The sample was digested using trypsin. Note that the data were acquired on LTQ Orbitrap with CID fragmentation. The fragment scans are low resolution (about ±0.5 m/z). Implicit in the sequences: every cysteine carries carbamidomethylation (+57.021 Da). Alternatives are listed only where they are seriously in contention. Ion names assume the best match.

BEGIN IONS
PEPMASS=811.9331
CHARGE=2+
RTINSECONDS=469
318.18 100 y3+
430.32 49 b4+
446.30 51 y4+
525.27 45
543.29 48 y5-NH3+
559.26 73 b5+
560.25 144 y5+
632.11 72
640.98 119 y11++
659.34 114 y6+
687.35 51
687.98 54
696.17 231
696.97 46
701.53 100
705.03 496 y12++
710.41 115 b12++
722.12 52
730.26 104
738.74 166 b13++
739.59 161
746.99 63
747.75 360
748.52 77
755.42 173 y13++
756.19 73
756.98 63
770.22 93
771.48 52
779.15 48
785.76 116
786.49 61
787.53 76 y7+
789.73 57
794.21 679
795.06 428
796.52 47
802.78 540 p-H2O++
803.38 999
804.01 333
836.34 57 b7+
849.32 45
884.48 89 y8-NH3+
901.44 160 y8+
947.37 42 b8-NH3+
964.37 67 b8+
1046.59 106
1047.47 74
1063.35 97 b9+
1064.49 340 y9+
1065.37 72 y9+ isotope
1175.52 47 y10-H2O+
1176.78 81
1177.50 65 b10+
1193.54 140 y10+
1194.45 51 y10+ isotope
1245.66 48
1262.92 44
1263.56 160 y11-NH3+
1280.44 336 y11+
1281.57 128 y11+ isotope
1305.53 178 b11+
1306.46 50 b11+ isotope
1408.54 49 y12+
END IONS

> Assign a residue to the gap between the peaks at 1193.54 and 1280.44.
For a gap of 86.90, the match is serine (S), with residue mass 87.03.

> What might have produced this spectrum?
ITKSEYNQVNKNGK [0.99]

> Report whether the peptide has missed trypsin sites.
Missed cleavage count: 2; located after K3 and K11.

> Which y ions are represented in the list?
y3, y4, y5, y6, y7, y8, y9, y10, y11, y12 and y13.

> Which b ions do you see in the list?
b4, b5, b7, b8, b9, b10, b11, b12 and b13.

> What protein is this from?
Lipoprotein, FMN-binding protein (lp_1070, F9UMN8), residues 214 to 227.